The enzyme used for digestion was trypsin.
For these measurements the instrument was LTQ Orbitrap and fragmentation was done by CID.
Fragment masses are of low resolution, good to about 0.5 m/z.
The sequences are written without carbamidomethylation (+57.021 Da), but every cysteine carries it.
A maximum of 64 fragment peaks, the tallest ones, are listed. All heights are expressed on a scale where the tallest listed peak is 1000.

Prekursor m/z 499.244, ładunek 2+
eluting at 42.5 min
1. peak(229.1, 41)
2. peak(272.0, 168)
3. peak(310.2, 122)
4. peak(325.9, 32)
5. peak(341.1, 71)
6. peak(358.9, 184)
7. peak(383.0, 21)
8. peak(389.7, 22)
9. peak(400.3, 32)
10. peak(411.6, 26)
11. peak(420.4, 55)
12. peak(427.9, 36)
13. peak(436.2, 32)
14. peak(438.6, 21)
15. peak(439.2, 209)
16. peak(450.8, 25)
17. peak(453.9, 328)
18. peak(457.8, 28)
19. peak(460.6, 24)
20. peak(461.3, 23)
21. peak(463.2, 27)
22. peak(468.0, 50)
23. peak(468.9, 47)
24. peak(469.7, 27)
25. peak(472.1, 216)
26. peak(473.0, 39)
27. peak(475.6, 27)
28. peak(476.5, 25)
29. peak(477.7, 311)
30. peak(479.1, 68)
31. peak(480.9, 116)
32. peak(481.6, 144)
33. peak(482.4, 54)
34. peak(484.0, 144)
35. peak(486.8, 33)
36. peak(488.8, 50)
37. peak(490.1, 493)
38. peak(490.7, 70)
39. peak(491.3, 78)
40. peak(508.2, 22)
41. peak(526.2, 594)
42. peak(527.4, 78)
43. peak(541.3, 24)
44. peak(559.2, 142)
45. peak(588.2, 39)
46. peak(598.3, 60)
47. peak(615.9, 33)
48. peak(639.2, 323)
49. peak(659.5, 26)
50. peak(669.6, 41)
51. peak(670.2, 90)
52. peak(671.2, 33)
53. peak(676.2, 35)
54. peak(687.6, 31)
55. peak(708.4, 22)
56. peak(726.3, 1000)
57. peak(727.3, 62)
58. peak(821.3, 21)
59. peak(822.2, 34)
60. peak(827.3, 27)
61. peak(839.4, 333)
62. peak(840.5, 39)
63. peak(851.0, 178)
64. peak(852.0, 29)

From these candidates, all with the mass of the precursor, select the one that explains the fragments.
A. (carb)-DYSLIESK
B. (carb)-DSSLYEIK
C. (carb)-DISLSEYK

(C)
b and y ions matched to peaks: 5 for A, 4 for B and 12 for C.

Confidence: probable
Peak labels:
726.3 → y6
526.2 → y4
490.1 → precursor-H2O++
839.4 → y7
639.2 → y5
472.1 → b4
439.2 → y3
358.9 → b3
272.0 → b2
559.2 → b5
310.2 → y2
670.2 → b6-H2O
341.1 → b3-H2O
727.3 → y6 13C
840.5 → y7 13C
473.0 → b4 13C
671.2 → b6-H2O 13C
541.3 → b5-H2O
508.2 → y4-H2O
708.4 → y6-H2O